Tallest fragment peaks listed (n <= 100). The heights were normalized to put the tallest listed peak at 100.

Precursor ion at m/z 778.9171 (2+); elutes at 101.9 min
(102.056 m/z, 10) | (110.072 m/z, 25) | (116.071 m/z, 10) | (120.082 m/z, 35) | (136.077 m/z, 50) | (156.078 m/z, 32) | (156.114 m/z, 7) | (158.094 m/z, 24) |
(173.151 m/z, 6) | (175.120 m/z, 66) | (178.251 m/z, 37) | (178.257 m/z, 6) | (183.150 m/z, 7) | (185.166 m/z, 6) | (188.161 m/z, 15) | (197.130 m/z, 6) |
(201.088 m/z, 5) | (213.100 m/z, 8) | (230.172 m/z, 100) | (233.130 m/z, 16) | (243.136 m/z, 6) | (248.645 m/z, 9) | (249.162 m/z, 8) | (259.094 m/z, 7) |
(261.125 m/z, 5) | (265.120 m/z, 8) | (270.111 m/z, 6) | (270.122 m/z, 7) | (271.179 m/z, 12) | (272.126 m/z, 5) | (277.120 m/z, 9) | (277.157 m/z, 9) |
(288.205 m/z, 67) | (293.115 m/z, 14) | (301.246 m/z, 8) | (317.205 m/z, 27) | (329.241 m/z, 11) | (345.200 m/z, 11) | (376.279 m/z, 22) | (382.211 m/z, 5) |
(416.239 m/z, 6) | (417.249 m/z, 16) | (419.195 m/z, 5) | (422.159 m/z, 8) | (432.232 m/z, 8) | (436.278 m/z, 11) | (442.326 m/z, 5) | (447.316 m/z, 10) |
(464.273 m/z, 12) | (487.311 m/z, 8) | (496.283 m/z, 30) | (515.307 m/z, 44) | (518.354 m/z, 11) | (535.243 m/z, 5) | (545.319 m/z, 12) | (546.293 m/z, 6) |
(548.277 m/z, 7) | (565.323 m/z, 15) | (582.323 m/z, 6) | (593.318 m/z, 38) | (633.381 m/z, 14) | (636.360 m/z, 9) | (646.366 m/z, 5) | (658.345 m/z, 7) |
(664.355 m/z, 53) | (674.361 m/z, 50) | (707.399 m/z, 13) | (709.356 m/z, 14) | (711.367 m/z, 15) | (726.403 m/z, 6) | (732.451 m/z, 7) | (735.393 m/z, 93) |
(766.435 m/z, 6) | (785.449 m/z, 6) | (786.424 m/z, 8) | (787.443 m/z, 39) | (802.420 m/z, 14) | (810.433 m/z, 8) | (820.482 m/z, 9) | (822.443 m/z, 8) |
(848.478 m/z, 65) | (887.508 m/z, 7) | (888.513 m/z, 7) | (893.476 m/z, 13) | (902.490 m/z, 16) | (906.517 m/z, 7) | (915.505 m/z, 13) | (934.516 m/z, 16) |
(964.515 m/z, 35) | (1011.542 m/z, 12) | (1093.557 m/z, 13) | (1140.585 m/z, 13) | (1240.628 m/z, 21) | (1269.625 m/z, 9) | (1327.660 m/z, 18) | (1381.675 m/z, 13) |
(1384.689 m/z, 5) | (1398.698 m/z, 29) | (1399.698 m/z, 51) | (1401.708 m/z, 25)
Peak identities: y1 (175.120); y2 (288.205); y3 (417.249); y4 (546.293); y5 (709.356); y6 (822.443); y7 (893.476); y8 (964.515); y9 (1093.557); y10 (1240.628); b1 (317.205); b2 (464.273); b3 (593.318); b4 (664.355); b5 (735.393); b6 (848.478); b7 (1011.542); b8 (1140.585); b9 (1269.625); y1-NH3 (158.094); y2-NH3 (271.179); a2 (436.278); a3 (565.323); a4 (636.360); a5 (707.399); a6 (820.482); EA internal (201.088); EL internal (243.136); LY-CO internal (249.162); EE internal (259.094); YE-CO internal (265.120); EAA internal (272.126); FE internal (277.120); LY internal (277.157); YE internal (293.115); FEAA internal (419.195); YEE internal (422.159); LYEE internal (535.243); imm E (102.056); imm F (120.082); imm Y (136.077); cleaved tag (230.172)
Leading candidate: [+229.1629]-SFEAALYEELR [almost certain]
Chemical formula: C68[13C]4H110N15[15N]O22 | Monoisotopic mass: 1555.8085 Da | Mass error: +7.1 ppm | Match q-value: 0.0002 | Protein's organism: Desulfitobacterium hafniense | Order taken from the database: none

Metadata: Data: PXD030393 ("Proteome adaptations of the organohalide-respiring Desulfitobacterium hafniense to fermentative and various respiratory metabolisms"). organism=Desulfitobacterium hafniense DCB-2. Sample details: strain: DCB-2; material: cells; extract: OFF-Gel peptide fraction; fraction: 01. The proteins were cleaved with trypsin. Instrument: Orbitrap Fusion Lumos (fragmentation by HCD).